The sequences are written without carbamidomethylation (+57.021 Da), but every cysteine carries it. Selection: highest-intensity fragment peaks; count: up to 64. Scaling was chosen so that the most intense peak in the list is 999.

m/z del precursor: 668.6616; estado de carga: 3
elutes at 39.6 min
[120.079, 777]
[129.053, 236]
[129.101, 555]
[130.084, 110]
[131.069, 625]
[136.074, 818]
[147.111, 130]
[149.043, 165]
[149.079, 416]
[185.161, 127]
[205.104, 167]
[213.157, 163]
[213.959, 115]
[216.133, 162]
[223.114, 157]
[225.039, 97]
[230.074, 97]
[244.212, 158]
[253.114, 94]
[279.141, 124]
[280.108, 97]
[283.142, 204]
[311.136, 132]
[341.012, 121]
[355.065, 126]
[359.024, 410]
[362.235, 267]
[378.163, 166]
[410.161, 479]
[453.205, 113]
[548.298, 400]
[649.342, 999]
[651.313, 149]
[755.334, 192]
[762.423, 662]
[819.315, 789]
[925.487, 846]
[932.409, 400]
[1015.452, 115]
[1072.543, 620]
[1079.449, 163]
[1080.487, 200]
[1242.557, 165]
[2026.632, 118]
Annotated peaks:
  120.079 imm(F)
  129.101 y1-18
  130.084 y1-17
  136.074 imm(Y)
  147.111 y1
  216.133 int(SK)
  230.074 int(ND)
  283.142 int(FY-28)
  311.136 int(FY)
  362.235 y3
  410.161 b7(2+)
  548.298 y5
  649.342 y6
  762.423 y7
  819.315 b7
  925.487 y8
  932.409 b8
  1072.543 y9
Possible peptides:
- M(+15.99)KEGQNDIFYITGESKK, 0.99
Theoretical neutral mass: 2002.9670 Da | Mass error: -2.0 ppm | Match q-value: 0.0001 | Precursor neutral mass: 2002.963 Da | Residues the ladder does not order: M1-D7, G13-E14, S15-K16

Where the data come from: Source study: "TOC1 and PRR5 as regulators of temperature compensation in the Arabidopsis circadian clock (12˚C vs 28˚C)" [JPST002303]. The sample comes from Arabidopsis thaliana. Digested with trypsin. The mass spectrometer used was Orbitrap Exploris 480, with HCD as the fragmentation method.